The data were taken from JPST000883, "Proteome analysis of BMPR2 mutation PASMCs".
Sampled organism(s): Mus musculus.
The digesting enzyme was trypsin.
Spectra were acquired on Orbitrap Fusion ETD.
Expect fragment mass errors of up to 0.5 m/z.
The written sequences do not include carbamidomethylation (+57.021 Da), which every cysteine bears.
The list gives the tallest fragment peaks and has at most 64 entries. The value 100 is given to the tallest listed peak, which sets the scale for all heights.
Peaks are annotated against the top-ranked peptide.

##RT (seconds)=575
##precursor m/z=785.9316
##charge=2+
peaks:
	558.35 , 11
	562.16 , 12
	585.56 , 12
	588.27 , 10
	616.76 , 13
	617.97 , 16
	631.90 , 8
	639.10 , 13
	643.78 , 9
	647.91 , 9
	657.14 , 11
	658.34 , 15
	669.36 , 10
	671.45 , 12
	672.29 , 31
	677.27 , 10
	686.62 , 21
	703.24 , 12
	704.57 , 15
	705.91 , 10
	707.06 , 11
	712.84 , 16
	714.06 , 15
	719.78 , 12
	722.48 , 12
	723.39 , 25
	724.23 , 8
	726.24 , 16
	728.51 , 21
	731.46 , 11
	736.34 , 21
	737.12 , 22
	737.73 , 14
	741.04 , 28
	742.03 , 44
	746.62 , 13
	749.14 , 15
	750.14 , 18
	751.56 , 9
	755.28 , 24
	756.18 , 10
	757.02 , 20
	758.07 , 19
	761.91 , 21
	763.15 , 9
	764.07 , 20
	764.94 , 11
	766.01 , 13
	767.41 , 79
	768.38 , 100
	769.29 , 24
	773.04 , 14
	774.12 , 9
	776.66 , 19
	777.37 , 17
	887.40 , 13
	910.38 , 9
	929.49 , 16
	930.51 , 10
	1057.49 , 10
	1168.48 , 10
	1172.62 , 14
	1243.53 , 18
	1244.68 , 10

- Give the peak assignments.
  588.27: y6
929.49: y9 +NQV
1057.49: y10 +K
1172.62: y11 +D
1243.53: y12 +A
686.62: y13 2+ +K
930.51: y9 isotope
1244.68: y12 isotope

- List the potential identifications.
    AQKADKNQVAAEVAK	confident

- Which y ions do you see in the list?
  y6, y9, y10, y11, y12 and y13.

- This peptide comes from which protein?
  Methionine--tRNA ligase, cytoplasmic (Mars1, Q68FL6), residues 863 to 877.

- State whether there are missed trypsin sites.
  Missed after K3 and K6; count 2.